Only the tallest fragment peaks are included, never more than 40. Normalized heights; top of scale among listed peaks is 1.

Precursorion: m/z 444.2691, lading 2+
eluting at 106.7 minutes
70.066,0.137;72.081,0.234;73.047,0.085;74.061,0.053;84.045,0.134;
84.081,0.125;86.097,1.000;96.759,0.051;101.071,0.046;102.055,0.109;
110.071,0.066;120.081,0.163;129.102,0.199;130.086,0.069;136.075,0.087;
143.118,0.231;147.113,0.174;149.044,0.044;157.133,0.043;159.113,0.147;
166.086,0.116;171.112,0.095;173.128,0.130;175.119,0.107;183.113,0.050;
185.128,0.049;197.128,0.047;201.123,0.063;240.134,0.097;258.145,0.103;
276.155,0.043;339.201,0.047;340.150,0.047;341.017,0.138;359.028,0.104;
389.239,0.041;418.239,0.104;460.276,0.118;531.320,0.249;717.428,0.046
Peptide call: GLSVIATAR
Assignment confidence: almost certain
Modifications: none | Molecular formula: C38H70N12O12 | Calculated mass: 886.5236 Da | Mass error: +0.0 ppm | Explained intensity: 54% | Bonds covered: 5 of 8 | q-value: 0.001 | Protein match: Farnesyl pyrophosphate synthase (TRIADDRAFT_31406, B3S8W6) | Measured neutral mass: 886.524 Da | Order not shown by the fragments: G1-L2, A6-A8
Matched peaks:
70.066,0.137 <unassigned>;72.081,0.234 <immonium V>;73.047,0.085 <unassigned>;74.061,0.053 <immonium T>;84.045,0.134 <unassigned>;
84.081,0.125 <unassigned>;86.097,1.000 <immonium L/I>;96.759,0.051 <unassigned>;101.071,0.046 <unassigned>;102.055,0.109 <unassigned>;
110.071,0.066 <unassigned>;120.081,0.163 <unassigned>;129.102,0.199 <unassigned>;130.086,0.069 <unassigned>;136.075,0.087 <unassigned>;
143.118,0.231 <a2>;147.113,0.174 <unassigned>;149.044,0.044 <unassigned>;157.133,0.043 <IA-28 internal>;159.113,0.147 <unassigned>;
166.086,0.116 <unassigned>;171.112,0.095 <b2>;173.128,0.130 <LS-28 internal>;175.119,0.107 <y1>;183.113,0.050 <LS-18 internal>;
185.128,0.049 <IA internal>;197.128,0.047 <unassigned>;201.123,0.063 <LS internal>;240.134,0.097 <b3-18>;258.145,0.103 <b3>;
276.155,0.043 <unassigned>;339.201,0.047 <b4-18>;340.150,0.047 <unassigned>;341.017,0.138 <unassigned>;359.028,0.104 <unassigned>;
389.239,0.041 <unassigned>;418.239,0.104 <y4>;460.276,0.118 <unassigned>;531.320,0.249 <y5>;717.428,0.046 <y7>

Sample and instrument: In terms of species, the sample is from Trichoplax sp. H2. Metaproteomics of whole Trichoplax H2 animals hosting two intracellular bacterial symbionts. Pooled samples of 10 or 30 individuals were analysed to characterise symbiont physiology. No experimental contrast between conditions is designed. Sample details: material: whole animals. Proteins were proteolysed with trypsin. Fragmentation was carried out by HCD, with Q Exactive as the instrument.